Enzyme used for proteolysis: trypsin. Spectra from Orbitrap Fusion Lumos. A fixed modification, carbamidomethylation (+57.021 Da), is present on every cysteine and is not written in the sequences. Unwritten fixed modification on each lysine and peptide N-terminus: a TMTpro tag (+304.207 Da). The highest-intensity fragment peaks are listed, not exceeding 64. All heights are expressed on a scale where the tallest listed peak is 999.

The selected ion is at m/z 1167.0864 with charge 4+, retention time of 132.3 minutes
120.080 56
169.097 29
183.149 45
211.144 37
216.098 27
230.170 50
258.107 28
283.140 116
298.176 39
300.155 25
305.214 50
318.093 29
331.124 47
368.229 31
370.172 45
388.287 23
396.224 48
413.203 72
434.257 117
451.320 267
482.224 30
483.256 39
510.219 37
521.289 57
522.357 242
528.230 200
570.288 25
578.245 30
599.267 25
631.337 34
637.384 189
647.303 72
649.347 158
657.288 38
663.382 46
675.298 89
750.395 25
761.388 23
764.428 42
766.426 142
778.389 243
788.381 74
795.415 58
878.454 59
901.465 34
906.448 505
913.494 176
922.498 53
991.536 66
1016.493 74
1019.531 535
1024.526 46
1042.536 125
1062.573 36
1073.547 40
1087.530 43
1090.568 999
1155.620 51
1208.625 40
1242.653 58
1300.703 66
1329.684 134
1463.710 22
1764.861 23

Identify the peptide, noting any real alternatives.
ESQEQLAPLSDDFLLDALSQDFSSPANISSLEFEDAK (99%)

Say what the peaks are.
120.080 → immonium F
169.097 → internal-AP
183.149 → internal-PL-CO
211.144 → internal-PL
216.098 → internal-SQ
258.107 → internal-QE
283.140 → internal-PAN
298.176 → internal-PLS
300.155 → internal-LDA
305.214 → tag ion
318.093 → internal-SDD
331.124 → internal-SQD
370.172 → internal-SPAN
396.224 → internal-PANI
413.203 → internal-PLSD
434.257 → b1
451.320 → y1
483.256 → internal-PANIS
521.289 → b2
522.357 → y2
528.230 → internal-PLSDD
570.288 → internal-PANISS
631.337 → b3-H2O
637.384 → y3
649.347 → b3
675.298 → internal-PLSDDF
750.395 → a4
766.426 → y4
778.389 → b4
878.454 → a5
906.448 → b5
913.494 → y5
991.536 → a6
1019.531 → b6
1024.526 → y6-H2O
1042.536 → y6
1062.573 → a7
1073.547 → b7-NH3
1090.568 → b7
1155.620 → y7
1242.653 → y8
1300.703 → b9
1329.684 → y9
1764.861 → b13

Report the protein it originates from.
Calpastatin (Cast, P51125), residues 576 to 612.